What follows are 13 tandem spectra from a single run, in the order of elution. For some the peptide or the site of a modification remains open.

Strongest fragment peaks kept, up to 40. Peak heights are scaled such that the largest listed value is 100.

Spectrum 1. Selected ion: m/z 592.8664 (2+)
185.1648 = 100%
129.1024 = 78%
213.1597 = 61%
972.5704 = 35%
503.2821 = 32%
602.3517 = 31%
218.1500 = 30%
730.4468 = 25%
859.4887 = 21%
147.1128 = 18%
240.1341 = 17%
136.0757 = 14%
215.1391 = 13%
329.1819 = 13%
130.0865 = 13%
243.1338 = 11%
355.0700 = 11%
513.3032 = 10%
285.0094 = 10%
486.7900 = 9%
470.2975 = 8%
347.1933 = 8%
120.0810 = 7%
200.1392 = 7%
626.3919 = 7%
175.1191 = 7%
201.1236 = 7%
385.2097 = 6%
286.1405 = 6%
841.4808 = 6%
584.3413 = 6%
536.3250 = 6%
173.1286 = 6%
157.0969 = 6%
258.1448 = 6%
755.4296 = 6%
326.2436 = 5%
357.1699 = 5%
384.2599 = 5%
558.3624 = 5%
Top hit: IVLEKVGVEAK
Chance of being right: 99%
Calculated monoisotopic mass: 1183.7176 Da
Bond coverage: 9 of 10
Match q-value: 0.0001
Fragment assignments: 147.1128 = y1 | 218.1500 = y2 | 347.1933 = y3 | 503.2821 = y5 | 602.3517 = y6 | 730.4468 = y7 | 859.4887 = y8 | 972.5704 = y9 | 486.7900 = y9++ | 536.3250 = y10++ | 213.1597 = b2 | 326.2436 = b3 | 129.1024 = y1-H2O | 130.0865 = y1-NH3 | 200.1392 = y2-H2O | 201.1236 = y2-NH3 | 329.1819 = y3-H2O | 841.4808 = y8-H2O | 185.1648 = a2 | 157.0969 = internal VG | 215.1391 = internal LE-CO | 240.1341 = internal EK-H2O | 243.1338 = internal LE | 258.1448 = internal EK | 286.1405 = internal GVE | 384.2599 = internal KVGV | 385.2097 = internal VGVE | 470.2975 = internal VLEK

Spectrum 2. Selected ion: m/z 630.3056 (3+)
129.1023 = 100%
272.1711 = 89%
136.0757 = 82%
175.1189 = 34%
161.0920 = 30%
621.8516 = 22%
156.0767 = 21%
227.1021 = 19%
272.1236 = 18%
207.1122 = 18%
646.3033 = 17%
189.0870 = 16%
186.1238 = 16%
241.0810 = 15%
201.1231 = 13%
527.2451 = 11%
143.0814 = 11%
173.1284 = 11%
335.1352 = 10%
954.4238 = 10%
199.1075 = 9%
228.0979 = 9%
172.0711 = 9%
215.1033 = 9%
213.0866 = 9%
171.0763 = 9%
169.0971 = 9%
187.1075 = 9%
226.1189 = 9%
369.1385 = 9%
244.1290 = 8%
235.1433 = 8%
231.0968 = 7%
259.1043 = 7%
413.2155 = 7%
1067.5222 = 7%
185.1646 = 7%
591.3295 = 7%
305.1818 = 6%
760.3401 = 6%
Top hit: TSGNYVTVIGHNPDEGKT
Chance of being right: 90%
Calculated monoisotopic mass: 1887.8963 Da
Bond coverage: 6 of 17
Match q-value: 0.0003
Fragment assignments: 305.1818 = y3 | 646.3033 = y6 | 760.3401 = y7 | 954.4238 = y9 | 1067.5222 = y10 | 189.0870 = b2 | 171.0763 = b2-H2O | 228.0979 = b3-H2O | 161.0920 = a2 | 259.1043 = internal SGN | 335.1352 = internal GNY | 527.2451 = internal PDEGK | 136.0757 = immonium Y

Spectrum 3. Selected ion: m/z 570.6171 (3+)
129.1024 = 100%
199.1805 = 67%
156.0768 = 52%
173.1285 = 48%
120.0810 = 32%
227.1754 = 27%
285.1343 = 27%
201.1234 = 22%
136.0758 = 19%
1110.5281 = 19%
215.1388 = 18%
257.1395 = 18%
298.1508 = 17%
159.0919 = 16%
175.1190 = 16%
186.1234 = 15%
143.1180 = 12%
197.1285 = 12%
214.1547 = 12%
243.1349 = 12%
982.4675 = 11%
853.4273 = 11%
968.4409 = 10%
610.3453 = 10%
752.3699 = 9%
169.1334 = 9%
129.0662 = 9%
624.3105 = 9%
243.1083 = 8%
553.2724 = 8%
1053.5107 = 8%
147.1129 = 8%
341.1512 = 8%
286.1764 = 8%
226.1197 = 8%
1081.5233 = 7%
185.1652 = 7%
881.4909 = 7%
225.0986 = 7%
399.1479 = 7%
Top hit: LLAGGGMGAEQDRLGQH
Chance of being right: 99%
Calculated monoisotopic mass: 1708.8315 Da
Bond coverage: 7 of 16
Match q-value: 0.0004
Protein: Uncharacterized protein (AA0117_g8126, A0A177D5E4)
Fragment assignments: 156.0768 = y1 | 610.3453 = y5 | 853.4273 = y7 | 982.4675 = y8 | 1053.5107 = y9 | 1110.5281 = y10 | 227.1754 = b2 | 968.4409 = b11-NH3 | 199.1805 = a2 | 243.1083 = internal AGGG

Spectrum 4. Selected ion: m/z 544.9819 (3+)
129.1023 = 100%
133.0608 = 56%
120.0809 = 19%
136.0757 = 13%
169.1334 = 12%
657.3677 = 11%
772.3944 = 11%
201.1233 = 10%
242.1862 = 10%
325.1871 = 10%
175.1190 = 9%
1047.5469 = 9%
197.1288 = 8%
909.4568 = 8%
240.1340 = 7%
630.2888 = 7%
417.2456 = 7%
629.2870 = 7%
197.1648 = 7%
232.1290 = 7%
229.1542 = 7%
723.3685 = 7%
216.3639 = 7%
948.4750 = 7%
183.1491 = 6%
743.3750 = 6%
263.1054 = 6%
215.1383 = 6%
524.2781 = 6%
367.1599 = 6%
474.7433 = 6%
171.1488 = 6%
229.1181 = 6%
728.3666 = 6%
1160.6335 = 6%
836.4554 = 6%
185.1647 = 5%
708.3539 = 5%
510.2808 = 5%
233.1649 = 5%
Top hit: PVQKPGPDEVLVNIK
Chance of being right: 70%
Other possibilities: another sequence or form, probability 30%
Fragment assignments: 197.1288 = b2 | 325.1871 = b3 | 948.4750 = b9 | 474.7433 = b9++ | 1047.5469 = b10 | 524.2781 = b10++ | 1160.6335 = b11 | 129.1023 = y1-H2O | 242.1862 = y2-H2O | 169.1334 = a2

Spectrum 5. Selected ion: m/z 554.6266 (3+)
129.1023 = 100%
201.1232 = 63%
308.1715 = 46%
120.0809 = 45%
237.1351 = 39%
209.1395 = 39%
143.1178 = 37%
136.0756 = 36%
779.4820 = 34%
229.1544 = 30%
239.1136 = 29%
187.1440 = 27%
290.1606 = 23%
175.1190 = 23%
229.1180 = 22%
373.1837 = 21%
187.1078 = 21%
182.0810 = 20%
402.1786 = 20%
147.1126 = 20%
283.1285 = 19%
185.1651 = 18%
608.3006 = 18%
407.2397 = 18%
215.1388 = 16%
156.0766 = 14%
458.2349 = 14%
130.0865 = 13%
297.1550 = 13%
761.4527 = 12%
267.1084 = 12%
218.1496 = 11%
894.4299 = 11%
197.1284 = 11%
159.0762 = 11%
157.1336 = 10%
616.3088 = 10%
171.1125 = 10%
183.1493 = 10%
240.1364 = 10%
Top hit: AVHVIEEHLLTHTY
Chance of being right: 90%
Calculated monoisotopic mass: 1660.8573 Da
Bond coverage: 6 of 13
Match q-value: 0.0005
Fragment assignments: 182.0810 = y1 | 283.1285 = y2 | 171.1125 = b2 | 308.1715 = b3 | 407.2397 = b4 | 458.2349 = b8++ | 402.1786 = y3-H2O | 616.3088 = y5-H2O | 290.1606 = b3-H2O | 143.1178 = a2 | 136.0756 = immonium Y

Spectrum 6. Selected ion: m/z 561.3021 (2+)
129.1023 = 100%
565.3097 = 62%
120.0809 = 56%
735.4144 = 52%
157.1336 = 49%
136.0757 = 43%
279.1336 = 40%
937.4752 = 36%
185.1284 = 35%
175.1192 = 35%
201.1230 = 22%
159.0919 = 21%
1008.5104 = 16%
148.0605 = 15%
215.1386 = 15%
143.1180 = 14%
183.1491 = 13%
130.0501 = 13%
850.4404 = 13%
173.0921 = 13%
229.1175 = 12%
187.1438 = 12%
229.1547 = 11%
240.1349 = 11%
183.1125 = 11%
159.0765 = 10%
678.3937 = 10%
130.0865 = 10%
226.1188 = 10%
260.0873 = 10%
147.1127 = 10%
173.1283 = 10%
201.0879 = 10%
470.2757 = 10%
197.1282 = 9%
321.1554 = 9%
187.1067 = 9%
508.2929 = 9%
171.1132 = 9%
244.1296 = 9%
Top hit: LASDGIGGLYR
Chance of being right: 99%
Calculated monoisotopic mass: 1120.5877 Da
Bond coverage: 8 of 10
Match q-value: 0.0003
Protein: ADP/ATP translocase (AA0117_g10573, A0A177D4R6)
Fragment assignments: 175.1192 = y1 | 508.2929 = y4 | 565.3097 = y5 | 678.3937 = y6 | 735.4144 = y7 | 850.4404 = y8 | 937.4752 = y9 | 1008.5104 = y10 | 185.1284 = b2 | 321.1554 = y2-NH3 | 157.1336 = a2 | 143.1180 = internal GI-CO | 159.0765 = internal AS | 171.1132 = internal GI | 260.0873 = internal SDG | 136.0757 = immonium Y

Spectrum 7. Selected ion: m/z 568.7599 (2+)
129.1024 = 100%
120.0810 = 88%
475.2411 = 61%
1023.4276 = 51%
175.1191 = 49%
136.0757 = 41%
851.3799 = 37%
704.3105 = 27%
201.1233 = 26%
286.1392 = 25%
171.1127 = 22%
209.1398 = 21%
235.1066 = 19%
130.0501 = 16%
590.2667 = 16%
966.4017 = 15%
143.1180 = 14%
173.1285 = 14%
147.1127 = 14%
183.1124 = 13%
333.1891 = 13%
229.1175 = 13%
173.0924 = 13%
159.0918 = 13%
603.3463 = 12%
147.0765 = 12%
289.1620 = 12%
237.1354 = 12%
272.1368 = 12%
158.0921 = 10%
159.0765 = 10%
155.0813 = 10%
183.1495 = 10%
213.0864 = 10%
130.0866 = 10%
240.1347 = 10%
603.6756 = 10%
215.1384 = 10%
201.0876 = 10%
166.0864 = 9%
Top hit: IGDFNDWNR
Chance of being right: 99%
Calculated monoisotopic mass: 1135.5047 Da
Bond coverage: 8 of 8
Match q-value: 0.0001
Protein: 1,4-alpha-glucan-branching enzyme (AA0117_g4726, A0A177DE91)
Fragment assignments: 175.1191 = y1 | 289.1620 = y2 | 475.2411 = y3 | 590.2667 = y4 | 704.3105 = y5 | 851.3799 = y6 | 966.4017 = y7 | 1023.4276 = y8 | 171.1127 = b2 | 286.1392 = b3 | 158.0921 = y1-NH3 | 272.1368 = y2-NH3 | 143.1180 = a2 | 120.0810 = immonium F | 159.0918 = immonium W

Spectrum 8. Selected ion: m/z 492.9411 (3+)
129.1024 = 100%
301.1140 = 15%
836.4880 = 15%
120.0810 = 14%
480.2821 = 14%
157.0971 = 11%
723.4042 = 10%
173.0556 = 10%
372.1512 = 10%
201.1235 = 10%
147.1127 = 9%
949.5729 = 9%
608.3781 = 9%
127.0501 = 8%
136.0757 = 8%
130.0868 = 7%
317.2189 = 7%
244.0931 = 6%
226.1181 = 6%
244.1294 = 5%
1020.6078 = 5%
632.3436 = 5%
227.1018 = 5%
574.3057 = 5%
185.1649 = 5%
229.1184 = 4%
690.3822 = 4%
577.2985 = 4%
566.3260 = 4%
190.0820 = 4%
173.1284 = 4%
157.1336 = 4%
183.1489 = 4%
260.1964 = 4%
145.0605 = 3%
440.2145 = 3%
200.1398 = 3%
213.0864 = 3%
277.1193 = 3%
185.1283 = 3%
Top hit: GVGDQALLDKYGLK
Chance of being right: 99%
Calculated monoisotopic mass: 1475.7984 Da
Bond coverage: 10 of 13
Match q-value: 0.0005
Protein: Adenosine kinase (AA0117_g4449, A0A177DI48)
Fragment assignments: 147.1127 = y1 | 260.1964 = y2 | 317.2189 = y3 | 480.2821 = y4 | 608.3781 = y5 | 723.4042 = y6 | 836.4880 = y7 | 949.5729 = y8 | 1020.6078 = y9 | 157.0971 = b2 | 130.0868 = y1-NH3 | 566.3260 = y10-NH3++ | 129.1024 = a2 | 145.0605 = internal GD-CO | 157.1336 = internal AL-CO | 173.0556 = internal GD | 185.1283 = internal AL | 201.1235 = internal LD-CO | 229.1184 = internal LD | 244.0931 = internal DQ | 244.1294 = internal DK | 301.1140 = internal GDQ | 372.1512 = internal GDQA | 136.0757 = immonium Y

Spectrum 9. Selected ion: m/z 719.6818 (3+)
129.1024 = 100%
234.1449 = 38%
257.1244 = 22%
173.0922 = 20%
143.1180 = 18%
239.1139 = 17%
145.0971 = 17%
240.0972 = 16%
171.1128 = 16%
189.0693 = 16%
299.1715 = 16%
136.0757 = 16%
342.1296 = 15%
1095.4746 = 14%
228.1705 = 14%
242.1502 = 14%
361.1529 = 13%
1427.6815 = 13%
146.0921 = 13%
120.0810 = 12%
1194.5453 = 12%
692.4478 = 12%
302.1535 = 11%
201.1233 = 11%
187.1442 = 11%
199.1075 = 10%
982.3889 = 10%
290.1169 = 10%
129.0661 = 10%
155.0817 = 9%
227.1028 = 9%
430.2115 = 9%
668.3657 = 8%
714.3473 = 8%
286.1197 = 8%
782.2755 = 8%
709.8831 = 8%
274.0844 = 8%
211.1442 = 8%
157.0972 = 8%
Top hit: ATMGLQQPEDMDGHSLLVKS
Chance of being right: 60%
Other possibilities: another sequence or form, probability 40%
Fragment assignments: 234.1449 = y2 | 1427.6815 = y13 | 714.3473 = y13++ | 173.0922 = b2 | 361.1529 = b4 | 155.0817 = b2-H2O | 286.1197 = b3-H2O | 145.0971 = a2 | 290.1169 = internal TMG | 299.1715 = internal GLQ | 302.1535 = internal MGL | 342.1296 = internal PED | 430.2115 = internal MGLQ

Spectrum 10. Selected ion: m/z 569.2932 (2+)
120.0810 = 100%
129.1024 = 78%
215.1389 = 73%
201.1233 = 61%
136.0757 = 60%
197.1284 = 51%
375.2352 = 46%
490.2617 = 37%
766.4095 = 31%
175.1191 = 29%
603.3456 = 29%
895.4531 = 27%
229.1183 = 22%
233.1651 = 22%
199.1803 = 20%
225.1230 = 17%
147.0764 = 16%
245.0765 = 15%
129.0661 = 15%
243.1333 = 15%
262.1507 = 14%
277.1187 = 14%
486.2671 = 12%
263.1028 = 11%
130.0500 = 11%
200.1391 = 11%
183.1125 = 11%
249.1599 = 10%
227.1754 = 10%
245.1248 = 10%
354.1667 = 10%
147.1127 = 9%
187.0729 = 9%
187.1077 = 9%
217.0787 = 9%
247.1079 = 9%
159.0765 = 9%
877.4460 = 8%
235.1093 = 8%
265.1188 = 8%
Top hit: EIEYLDISR
Chance of being right: 99%
Calculated monoisotopic mass: 1136.5714 Da
Bond coverage: 7 of 8
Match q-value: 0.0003
Fragment assignments: 175.1191 = y1 | 262.1507 = y2 | 375.2352 = y3 | 490.2617 = y4 | 603.3456 = y5 | 766.4095 = y6 | 895.4531 = y7 | 243.1333 = b2 | 245.1248 = y2-NH3 | 877.4460 = y7-H2O | 225.1230 = b2-H2O | 354.1667 = b3-H2O | 215.1389 = a2 | 183.1125 = internal IS-H2O | 201.1233 = internal IS | 229.1183 = internal LD | 136.0757 = immonium Y

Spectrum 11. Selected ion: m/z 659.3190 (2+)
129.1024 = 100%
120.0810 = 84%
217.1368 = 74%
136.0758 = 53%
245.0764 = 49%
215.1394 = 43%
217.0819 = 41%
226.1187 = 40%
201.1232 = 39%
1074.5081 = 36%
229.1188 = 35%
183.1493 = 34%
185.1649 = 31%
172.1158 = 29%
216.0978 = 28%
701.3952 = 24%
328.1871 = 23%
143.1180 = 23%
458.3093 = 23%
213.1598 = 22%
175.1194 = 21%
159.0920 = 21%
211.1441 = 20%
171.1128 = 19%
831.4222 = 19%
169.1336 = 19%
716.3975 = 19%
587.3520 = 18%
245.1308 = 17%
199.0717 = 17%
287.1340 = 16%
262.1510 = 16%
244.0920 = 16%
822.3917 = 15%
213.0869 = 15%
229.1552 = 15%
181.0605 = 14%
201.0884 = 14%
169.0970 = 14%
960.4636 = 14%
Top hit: DEASDVAGDLGIR
Chance of being right: 50%
Other possibilities: another sequence or form, probability 50%
Fragment assignments: 175.1194 = y1 | 458.3093 = y4 | 701.3952 = y7 | 245.0764 = b2 | 217.0819 = a2

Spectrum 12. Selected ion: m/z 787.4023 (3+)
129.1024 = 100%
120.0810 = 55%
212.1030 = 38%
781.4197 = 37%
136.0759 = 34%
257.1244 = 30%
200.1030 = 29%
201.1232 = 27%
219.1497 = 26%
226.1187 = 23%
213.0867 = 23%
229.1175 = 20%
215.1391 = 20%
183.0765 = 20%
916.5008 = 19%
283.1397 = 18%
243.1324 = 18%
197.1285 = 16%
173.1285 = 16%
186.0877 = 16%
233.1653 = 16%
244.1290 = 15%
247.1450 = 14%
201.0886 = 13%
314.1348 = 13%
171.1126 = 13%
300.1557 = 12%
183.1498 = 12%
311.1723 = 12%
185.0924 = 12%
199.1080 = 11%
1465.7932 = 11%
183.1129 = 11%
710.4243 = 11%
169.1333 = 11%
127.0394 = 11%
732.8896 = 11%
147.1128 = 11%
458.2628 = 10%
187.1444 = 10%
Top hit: AQGLDPDTPPGEFQMRPLVYK with an M+1 precursor
Chance of being right: 85%
Other possibilities: another sequence or form, probability 15%
Calculated monoisotopic mass: 2358.1678 Da
Bond coverage: 5 of 20
Protein: FAD/NAD(P)-binding domain-containing protein (AA0117_g1297, A0A177DY12)
Fragment assignments: 147.1128 = y1 | 732.8896 = y12++ | 781.4197 = y13++ | 200.1030 = b2 | 257.1244 = b3 | 129.1024 = y1-H2O | 183.0765 = b2-NH3 | 314.1348 = internal PDT | 120.0810 = immonium F | 136.0759 = immonium Y

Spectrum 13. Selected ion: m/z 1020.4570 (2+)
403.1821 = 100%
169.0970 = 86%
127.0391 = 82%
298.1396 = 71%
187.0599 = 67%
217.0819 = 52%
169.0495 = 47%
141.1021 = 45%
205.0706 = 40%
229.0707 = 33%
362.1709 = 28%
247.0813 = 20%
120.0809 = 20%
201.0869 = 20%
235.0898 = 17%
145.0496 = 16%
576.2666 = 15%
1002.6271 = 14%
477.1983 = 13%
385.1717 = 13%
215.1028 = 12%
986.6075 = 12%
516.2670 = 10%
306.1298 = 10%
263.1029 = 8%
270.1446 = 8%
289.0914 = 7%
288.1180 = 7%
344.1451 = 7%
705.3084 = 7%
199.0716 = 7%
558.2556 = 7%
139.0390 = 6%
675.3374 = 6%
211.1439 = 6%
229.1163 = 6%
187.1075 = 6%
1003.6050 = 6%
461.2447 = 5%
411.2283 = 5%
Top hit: VDFVDVEYNDEGAALPAES
Chance of being right: 99%
Calculated monoisotopic mass: 2038.9007 Da
Bond coverage: 9 of 18
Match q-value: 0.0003
Fragment assignments: 235.0898 = y2 | 306.1298 = y3 | 403.1821 = y4 | 516.2670 = y5 | 215.1028 = b2 | 362.1709 = b3 | 461.2447 = b4 | 576.2666 = b5 | 675.3374 = b6 | 217.0819 = y2-H2O | 288.1180 = y3-H2O | 385.1717 = y4-H2O | 558.2556 = b5-H2O | 187.1075 = a2 | 298.1396 = internal PAE | 344.1451 = internal DVE | 477.1983 = internal DFVD | 120.0809 = immonium F

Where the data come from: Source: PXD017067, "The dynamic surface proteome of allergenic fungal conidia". Experimental condition: organism: Alternaria alternata; material: resting conidia. Digestion protease: trypsin. Instrument of acquisition: Q Exactive.